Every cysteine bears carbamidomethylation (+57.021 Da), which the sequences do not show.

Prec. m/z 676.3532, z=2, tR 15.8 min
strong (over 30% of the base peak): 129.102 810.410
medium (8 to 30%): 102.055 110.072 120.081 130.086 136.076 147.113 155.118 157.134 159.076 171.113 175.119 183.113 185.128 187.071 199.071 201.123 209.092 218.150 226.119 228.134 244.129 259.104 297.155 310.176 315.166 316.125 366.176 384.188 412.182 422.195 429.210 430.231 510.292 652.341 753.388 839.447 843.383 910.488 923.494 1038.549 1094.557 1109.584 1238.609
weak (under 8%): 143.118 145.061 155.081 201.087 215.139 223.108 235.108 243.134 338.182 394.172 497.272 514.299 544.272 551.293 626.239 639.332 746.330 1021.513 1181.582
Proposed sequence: IGSGNIGTTNVYR (confidence 99%)
Mods: none
Calculated monoisotopic mass: 1350.6892 Da
Precursor error: +2.0 ppm
Explained intensity: 32%
Bonds covered: 11 of 12
From protein: Glycerol-3-phosphate acyltransferase (plsY, B5Y808)
Protein's organism: Coprothermobacter proteolyticus
Neutral mass: 1350.692 Da
Order taken from the database: N10-V11
Interpreted peaks: 136.076 -> immonium Y, 143.118 -> a2, 171.113 -> b2, 175.119 -> y1, 259.104 -> internal-SGN, 297.155 -> b4-H2O, 315.166 -> b4, 316.125 -> internal-GSGN, 338.182 -> y2, 412.182 -> b5-NH3, 429.210 -> b5, 551.293 -> y4, 652.341 -> y5, 753.388 -> y6, 810.410 -> y7, 923.494 -> y8, 1094.557 -> y10, 1181.582 -> y11, 1238.609 -> y12

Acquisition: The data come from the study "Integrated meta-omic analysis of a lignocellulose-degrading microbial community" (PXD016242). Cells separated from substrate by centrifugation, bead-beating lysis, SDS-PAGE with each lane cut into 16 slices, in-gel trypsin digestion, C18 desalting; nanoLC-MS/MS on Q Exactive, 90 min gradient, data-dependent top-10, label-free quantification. The sample: organism: SEM1b microbial consortium (Ruminiclostridium thermocellum, Coprothermobacter proteolyticus, Methanothermobacter thermautotrophicus and others); material: cells from culture; medium: spruce cellulose medium; time: 13 h. Digest: trypsin. Precursors were fragmented using HCD; instrument: Q Exactive.